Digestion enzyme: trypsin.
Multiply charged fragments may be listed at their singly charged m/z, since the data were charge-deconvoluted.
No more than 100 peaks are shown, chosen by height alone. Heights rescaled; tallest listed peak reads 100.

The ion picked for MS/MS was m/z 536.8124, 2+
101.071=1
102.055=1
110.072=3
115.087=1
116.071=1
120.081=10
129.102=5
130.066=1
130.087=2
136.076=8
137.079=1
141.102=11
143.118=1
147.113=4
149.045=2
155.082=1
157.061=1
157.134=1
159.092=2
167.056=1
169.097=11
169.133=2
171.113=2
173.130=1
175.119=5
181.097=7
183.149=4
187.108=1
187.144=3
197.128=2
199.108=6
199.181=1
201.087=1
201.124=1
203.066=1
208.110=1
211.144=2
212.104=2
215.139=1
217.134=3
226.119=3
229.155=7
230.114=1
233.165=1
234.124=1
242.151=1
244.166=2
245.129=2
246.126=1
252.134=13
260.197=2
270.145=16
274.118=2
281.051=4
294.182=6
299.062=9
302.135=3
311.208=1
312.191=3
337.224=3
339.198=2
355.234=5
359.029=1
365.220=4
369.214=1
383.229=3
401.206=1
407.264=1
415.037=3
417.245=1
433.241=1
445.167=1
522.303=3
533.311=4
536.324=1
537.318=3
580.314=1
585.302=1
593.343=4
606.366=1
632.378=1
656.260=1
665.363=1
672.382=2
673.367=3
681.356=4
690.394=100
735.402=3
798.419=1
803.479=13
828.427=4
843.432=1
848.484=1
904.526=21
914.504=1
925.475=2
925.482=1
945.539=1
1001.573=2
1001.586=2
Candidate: APTLPASIFR (99%)
Molecular formula: C50H81N13O13 | Intensity explained: 66% | Measured neutral mass: 1071.610 Da | Order taken from the database: S7-F9
Labelled peaks: 120.081 Imm-F, 141.102 a2, 169.097 b2, 171.113 internal PT-CO, 173.130 internal SI-CO, 175.119 y1, 181.097 internal PT-H2O, 183.149 internal LP-CO, 187.144 internal TL-CO, 197.128 internal TL-H2O, 199.108 internal PT, 201.124 internal SI, 211.144 internal LP, 215.139 internal TL, 242.151 a3, 252.134 b3-H2O, 270.145 b3, 294.182 internal PTL-H2O, 312.191 internal PTL, 355.234 a4, 365.220 b4-H2O, 369.214 internal LPAS, 383.229 b4, 522.303 y4, 533.311 b6-H2O, 593.343 y5, 672.382 y6-H2O, 673.367 y6-NH3, 690.394 y6, 803.479 y7, 904.526 y8, 1001.573 y9